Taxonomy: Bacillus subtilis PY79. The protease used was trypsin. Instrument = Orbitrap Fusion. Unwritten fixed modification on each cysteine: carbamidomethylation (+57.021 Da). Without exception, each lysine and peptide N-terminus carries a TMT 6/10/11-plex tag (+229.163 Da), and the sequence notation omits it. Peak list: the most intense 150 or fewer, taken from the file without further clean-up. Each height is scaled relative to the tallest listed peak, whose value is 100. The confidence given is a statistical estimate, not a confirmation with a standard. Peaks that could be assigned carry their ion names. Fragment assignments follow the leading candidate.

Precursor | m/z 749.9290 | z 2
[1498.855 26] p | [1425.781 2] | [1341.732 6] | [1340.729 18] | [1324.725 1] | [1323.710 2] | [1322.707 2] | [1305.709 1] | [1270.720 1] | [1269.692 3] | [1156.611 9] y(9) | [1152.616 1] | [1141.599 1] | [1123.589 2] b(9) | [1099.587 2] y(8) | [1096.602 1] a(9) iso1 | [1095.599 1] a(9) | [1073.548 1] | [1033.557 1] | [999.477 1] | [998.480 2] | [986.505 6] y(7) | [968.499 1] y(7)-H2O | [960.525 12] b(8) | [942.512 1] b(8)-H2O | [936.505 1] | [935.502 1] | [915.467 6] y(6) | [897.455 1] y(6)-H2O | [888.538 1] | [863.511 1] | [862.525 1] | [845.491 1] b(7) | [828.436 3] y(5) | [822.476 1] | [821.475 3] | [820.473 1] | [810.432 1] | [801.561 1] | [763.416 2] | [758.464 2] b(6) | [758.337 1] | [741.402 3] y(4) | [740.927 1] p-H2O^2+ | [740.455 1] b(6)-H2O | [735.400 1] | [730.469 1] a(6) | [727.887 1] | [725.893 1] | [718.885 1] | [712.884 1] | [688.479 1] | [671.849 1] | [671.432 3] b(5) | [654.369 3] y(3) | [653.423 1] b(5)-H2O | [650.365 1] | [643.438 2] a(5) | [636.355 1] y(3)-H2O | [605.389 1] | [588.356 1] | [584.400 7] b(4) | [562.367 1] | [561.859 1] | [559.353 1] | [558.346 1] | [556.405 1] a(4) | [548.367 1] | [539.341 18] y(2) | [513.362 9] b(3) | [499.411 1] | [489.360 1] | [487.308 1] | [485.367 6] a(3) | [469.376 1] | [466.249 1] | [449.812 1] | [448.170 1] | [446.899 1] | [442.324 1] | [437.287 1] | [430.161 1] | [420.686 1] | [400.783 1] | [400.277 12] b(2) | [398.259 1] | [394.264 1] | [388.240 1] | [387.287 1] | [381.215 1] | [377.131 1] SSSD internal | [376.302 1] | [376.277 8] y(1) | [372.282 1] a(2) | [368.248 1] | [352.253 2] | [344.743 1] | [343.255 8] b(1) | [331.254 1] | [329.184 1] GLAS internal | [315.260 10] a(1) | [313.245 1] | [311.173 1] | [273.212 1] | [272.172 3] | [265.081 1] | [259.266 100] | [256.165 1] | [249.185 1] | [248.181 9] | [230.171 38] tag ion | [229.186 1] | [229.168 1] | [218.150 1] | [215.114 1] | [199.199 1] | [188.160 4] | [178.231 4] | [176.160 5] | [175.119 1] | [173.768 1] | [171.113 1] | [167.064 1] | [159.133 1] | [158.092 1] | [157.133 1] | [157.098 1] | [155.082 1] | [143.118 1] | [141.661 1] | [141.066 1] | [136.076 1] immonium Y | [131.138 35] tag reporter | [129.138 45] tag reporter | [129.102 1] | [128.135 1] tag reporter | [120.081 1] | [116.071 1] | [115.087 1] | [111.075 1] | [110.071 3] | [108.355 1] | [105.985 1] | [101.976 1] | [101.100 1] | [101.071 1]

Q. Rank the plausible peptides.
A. IGLASSSDYK
How sure: 99%

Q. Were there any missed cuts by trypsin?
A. None present.

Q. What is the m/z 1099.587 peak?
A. That peak, m/z 1099.587, is y(8): the last 8 residues (LASSSDYK), charge 1+.